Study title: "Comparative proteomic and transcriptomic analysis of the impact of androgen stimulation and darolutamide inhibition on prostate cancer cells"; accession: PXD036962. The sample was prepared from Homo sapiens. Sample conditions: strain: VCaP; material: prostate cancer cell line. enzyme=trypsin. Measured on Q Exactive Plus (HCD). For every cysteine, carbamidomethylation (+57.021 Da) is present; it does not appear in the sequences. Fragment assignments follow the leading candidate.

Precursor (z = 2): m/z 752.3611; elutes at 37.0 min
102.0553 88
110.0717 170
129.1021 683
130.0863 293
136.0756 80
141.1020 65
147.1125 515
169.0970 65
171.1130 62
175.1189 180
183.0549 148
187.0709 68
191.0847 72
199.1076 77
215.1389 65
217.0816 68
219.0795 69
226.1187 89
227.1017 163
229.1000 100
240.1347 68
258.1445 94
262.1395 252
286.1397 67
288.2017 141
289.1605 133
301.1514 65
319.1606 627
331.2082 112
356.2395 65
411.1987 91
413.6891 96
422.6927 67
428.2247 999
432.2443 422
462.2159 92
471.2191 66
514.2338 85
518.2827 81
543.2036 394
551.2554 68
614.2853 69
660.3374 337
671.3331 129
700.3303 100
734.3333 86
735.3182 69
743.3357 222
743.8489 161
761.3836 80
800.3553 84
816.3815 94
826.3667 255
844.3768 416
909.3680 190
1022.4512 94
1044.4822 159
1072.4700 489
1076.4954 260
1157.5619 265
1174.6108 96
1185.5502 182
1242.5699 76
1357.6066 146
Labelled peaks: 147.1125: y1 +K, 262.1395: y2 +D, 319.1606: y3 +G, 432.2443: y4 +I, 660.3374: y6 +PM, 761.3836: y7 +T, 1076.4954: y10 +GEE, 428.2247: b4, 614.2853: b6 +GE, 743.3357: b7 +E, 844.3768: b8 +T, 422.6927: b8++, 471.2191: b9++ +P, 1072.4700: b10 +M, 1185.5502: b11 +I, 1242.5699: b12 +G, 1357.6066: b13 +D, 129.1021: y1-H2O, 130.0863: y1-NH3, 301.1514: y3-H2O, 411.1987: b4-NH3, 826.3667: b8-H2O, 413.6891: b8-H2O++, 462.2159: b9-H2O++, 816.3815: a8, 1044.4822: a10, 1157.5619: a11, 743.8489: parent-NH3++, 171.1130: internal IG, 187.0709: internal GE, 199.1076: internal TP, 229.1000: internal PM, 286.1397: internal IGD, 514.2338: internal PMIGD, 102.0553: immonium E
Shortlist:
1. RVGN(deam)GEETPMIGDK - 98%
Chemical formula: C61H102N18O24S
Calculated mass: 1502.7035 Da
Precursor error: +2.8 ppm
Intensity explained: 71%
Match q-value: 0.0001
Protein: Peptidyl-prolyl cis-trans isomerase FKBP5 (FKBP5, Q13451)
Residues: 39-52
Organism: Homo sapiens
Neutral mass: 1502.708 Da